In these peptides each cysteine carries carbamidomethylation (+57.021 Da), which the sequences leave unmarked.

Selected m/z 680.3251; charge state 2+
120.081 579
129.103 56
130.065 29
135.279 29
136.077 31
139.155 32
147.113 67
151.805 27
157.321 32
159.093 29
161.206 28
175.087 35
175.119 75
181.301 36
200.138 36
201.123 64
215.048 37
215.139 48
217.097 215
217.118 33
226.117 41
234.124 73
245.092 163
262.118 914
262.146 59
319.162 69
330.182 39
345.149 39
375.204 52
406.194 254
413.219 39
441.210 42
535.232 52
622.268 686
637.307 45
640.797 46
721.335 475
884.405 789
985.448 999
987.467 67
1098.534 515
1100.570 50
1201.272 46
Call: FNLTYVSESGDK (firm, 99%)
Modified residues: none | Molecular formula: C60H90N14O22 | Calculated mass: 1358.6354 Da | Mass error: +0.2 ppm | Bonds covered: 9 of 11 | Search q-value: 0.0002 | Species: Trichoplusia ni | Precursor neutral mass: 1358.636 Da | Stretches of unproven order: F1-N2, G10-D11
Assignments: y9 (985.448); b2 (262.118); y8 (884.405); y6 (622.268); imm F (120.081); y10 (1098.534); y7 (721.335); y4 (406.194); b2-NH3 (245.092); a2 (234.124); y3 (319.162); y1 (147.113); y1-H2O (129.103); b3 (375.204); y5 (535.232); int LT (215.139); imm Y (136.077)

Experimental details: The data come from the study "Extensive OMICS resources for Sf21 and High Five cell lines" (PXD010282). Species in the dataset: Spodoptera frugiperda and Trichoplusia ni. The sample: strain: High Five; material: cells; extract: tryptic peptides, high pH reversed-phase prefractionated; method: MaxQuant Andromeda peak list, HCD FTMS. Proteins were cut into peptides with trypsin. Peaks come from MaxQuant's processed lists, in which most multiply charged fragments are given as 1+.